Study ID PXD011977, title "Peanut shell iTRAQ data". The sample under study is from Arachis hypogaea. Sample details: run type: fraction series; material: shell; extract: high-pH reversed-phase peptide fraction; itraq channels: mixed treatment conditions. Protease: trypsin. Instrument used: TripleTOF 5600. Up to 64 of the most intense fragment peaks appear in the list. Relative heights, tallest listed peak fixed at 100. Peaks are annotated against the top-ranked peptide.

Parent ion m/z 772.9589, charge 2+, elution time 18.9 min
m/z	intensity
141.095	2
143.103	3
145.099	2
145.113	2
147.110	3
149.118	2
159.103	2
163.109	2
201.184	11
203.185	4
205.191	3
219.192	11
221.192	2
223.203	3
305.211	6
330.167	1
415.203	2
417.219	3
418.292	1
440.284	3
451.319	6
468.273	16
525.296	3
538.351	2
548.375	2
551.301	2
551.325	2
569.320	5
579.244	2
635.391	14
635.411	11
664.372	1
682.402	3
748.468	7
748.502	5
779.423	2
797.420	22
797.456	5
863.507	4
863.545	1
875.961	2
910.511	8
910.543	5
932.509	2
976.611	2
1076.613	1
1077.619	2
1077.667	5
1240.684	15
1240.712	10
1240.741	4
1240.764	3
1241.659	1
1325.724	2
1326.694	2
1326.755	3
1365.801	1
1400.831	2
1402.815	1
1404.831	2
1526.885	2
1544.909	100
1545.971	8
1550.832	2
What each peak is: {"y1": 451.319, "y2": 538.351, "y3": 635.411, "y4": 748.468, "y5": 863.507, "y6": 976.611, "y7": 1077.667, "b1": 468.273, "b2": 569.320, "b3": 682.402, "b4": 797.420, "b5": 910.511, "b2-H2O": 551.301, "b4-H2O": 779.423, "b7-H2O": 1076.613, "a1": 440.284, "precursor": 1544.909, "intact tag": 305.211}
Likeliest peptide: [+304.2054]-YTIDLPSK[+304.2054] (confident, 99%)
Modified residues: an iTRAQ 8-plex tag on the N-terminus and an iTRAQ 8-plex tag on K8
Molecular formula: C57[13C]14H117N15[15N]2O20
Calculated monoisotopic mass: 1543.9071 Da
Explained intensity: 56%
Bonds covered: 7 of 7
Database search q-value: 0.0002